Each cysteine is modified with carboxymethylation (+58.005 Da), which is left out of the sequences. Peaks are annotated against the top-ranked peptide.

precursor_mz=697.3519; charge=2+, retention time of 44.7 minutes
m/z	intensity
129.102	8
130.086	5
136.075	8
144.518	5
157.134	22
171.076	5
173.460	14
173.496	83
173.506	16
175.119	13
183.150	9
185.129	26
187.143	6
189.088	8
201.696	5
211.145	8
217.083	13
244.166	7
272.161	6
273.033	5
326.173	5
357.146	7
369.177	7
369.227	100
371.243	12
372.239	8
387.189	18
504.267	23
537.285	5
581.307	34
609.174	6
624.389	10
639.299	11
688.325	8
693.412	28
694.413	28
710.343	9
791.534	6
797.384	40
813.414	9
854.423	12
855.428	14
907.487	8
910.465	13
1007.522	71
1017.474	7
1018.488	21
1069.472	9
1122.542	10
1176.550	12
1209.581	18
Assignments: 157.134 (a2+), 175.119 (y1+), 183.150 (PL-CO internal), 185.129 (b2+), 189.088 (SE-CO internal), 211.145 (PL internal), 217.083 (SE internal), 244.166 (a3+), 272.161 (b3+), 326.173 (DPL internal), 369.177 (b4-H2O+), 369.227 (y3+), 387.189 (b4+), 504.267 (y9++), 581.307 (y5+), 639.299 (PLSEPD internal), 710.343 (y6+), 797.384 (y7+), 813.414 (b8+), 910.465 (b9+), 1007.522 (y9+), 1122.542 (b11+), 1209.581 (y11+)
Assignment: LASDPLSEPDPPR [very strong, 99%]
Monoisotopic mass: 1392.6885 Da; Precursor mass error: +0.5 ppm; Matched intensity: 57%; Backbone bonds with an ion: 10 of 12; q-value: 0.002; Measured neutral mass: 1392.689 Da; Order taken from the database: L1-A2, P5-L6

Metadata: Derived from Sus scrofa. Sample conditions: material: vocal fold; treatment: decellularized. Enzyme: trypsin. Instrument: Orbitrap Fusion.